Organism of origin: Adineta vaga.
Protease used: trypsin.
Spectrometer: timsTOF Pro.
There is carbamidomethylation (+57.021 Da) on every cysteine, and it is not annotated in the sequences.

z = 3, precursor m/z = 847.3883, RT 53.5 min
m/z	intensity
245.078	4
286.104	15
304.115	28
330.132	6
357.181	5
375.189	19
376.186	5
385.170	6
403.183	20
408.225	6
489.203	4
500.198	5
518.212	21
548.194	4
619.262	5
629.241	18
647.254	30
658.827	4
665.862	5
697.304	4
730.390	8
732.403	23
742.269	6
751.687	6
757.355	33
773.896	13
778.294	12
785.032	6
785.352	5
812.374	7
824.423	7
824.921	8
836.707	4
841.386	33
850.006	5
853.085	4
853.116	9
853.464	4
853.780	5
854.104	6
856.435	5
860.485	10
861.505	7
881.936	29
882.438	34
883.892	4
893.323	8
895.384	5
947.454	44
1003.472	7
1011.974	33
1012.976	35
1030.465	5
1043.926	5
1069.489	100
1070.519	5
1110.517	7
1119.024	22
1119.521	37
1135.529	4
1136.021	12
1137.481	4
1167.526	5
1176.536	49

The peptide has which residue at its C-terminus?
The residue is lysine (K).

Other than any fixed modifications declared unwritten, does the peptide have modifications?
No, none to report.

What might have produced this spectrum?
STDVDEMDTSEDNLQKPNIFNK, 99%

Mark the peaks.
- y3+, 408.225
- y6+, 732.403
- y11++, 665.862
- y12++, 730.390
- y13++, 773.896
- y14++, 824.423
- y15++, 881.936
- y16++, 947.454
- y17++, 1011.974
- y18++, 1069.489
- y19++, 1119.024
- y20++, 1176.536
- b3+, 304.115
- b4+, 403.183
- b5+, 518.212
- b6+, 647.254
- b7+, 778.294
- b8+, 893.323
- y17-NH3++, 1003.472
- y19-NH3++, 1110.517
- y20-H2O++, 1167.526
- b3-H2O+, 286.104
- b4-H2O+, 385.170
- b5-H2O+, 500.198
- b6-H2O+, 629.241
- a4+, 375.189
- a6+, 619.262
- prec-H2O+++, 841.386
- DE internal, 245.078
- DVD internal, 330.132
- y14++ 13C, 824.921
- y15++ 13C, 882.438
- y19++ 13C, 1119.521